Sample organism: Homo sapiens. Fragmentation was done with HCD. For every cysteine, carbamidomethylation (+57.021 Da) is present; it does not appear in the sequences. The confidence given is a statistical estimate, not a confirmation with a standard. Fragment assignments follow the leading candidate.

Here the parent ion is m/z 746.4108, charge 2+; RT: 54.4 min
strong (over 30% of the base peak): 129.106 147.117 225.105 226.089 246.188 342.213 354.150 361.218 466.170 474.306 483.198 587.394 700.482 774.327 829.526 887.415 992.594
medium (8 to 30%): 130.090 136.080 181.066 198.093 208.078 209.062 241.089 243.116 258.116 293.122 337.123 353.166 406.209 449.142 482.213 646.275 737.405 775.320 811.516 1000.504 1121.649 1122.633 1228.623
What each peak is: y7-17 at 811.516 | b6-18 at 774.327 | b6-17 at 775.320 | b7-18 at 887.415 | b8-18 at 1000.504 | b10-18 at 1228.623 | prec-18^2 at 737.405
Call: QN(deam)QEYKILLDVK
P(correct): 0.35
Also possible: QNQEYKILLDVK selected as M+1, probability 0.10; QNQ(deam)EYKILLDVK, probability 0.10; QLEEYQGILLASK, probability 0.05; other, probability 0.40